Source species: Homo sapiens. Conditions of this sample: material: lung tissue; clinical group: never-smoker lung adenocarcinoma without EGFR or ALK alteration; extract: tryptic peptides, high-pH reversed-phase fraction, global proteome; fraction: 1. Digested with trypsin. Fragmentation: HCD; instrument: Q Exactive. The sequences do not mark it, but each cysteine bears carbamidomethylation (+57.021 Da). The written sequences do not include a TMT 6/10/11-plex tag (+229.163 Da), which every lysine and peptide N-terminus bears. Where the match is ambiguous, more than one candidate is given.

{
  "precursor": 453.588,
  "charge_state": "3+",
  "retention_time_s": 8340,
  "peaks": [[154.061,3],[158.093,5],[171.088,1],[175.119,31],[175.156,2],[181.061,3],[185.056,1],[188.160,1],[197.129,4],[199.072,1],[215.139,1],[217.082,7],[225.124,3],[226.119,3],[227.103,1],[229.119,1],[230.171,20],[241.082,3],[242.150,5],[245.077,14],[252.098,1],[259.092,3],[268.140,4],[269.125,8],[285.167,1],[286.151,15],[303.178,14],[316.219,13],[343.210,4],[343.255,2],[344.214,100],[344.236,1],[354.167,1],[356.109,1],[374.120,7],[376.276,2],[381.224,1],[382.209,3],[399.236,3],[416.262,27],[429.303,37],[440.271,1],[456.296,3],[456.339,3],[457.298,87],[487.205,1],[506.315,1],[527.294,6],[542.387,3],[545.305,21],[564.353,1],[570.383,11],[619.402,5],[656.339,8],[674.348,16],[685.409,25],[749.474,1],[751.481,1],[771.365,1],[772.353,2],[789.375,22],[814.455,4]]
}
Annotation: y1 +R at 175.119 | y2 +Q at 303.178 | y3 +L at 416.262 | y4 +E at 545.305 | y5 +E at 674.348 | y6 +D at 789.375 | b1 +N at 344.214 | b2 +L at 457.298 | b3 +L at 570.383 | b4 +D at 685.409 | b5 +E at 814.455 | y1-17 at 158.093 | y2-18 at 285.167 | y2-17 at 286.151 | y3-17 at 399.236 | y4-18 at 527.294 | y5-18 at 656.339 | y6-18 at 771.365 | y6-17 at 772.353 | b2-17 at 440.271 | a1 at 316.219 | a2 at 429.303 | a3 at 542.387 | internal DE-28 at 217.082 | internal LD at 229.119 | internal EE-18 at 241.082 | internal LQ at 242.150 | internal DE at 245.077 | internal EE at 259.092 | internal DEE-18 at 356.109 | internal DEE at 374.120 | internal LDEE at 487.205 | tag ion at 230.171
Peptide candidates:
1. NLLDEELQR - 99%
Modified residues: only the fixed ones
Chemical formula: C55[13C]4H100N15[15N]O20
Source protein: Plectin (PLEC, Q15149)
Species: Homo sapiens
Neutral mass: 1357.742 Da
Order not fixed by the main ion series: none